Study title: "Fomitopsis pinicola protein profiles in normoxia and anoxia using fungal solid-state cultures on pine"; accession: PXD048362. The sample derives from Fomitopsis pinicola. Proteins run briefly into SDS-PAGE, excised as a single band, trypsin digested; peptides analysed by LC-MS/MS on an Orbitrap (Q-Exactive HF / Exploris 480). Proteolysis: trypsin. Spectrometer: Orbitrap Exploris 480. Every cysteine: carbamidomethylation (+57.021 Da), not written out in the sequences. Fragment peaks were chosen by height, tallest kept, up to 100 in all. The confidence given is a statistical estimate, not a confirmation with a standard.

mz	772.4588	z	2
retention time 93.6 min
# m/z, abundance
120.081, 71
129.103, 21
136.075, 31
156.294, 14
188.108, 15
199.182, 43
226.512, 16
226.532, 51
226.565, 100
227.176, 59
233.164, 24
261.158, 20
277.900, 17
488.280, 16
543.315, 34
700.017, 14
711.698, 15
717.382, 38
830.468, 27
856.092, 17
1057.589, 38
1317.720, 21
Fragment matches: 120.081 imm. F, 129.103 y1-H2O, 199.182 a2, 227.176 b2, 543.315 y5, 717.382 y7, 830.468 y8, 1057.589 y10, 1317.720 y12
First choice: IIFINLISSPEGLK
Reliability: 0.90
Cleavages seen: 5 of 13; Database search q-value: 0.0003; Precursor neutral mass: 1542.903 Da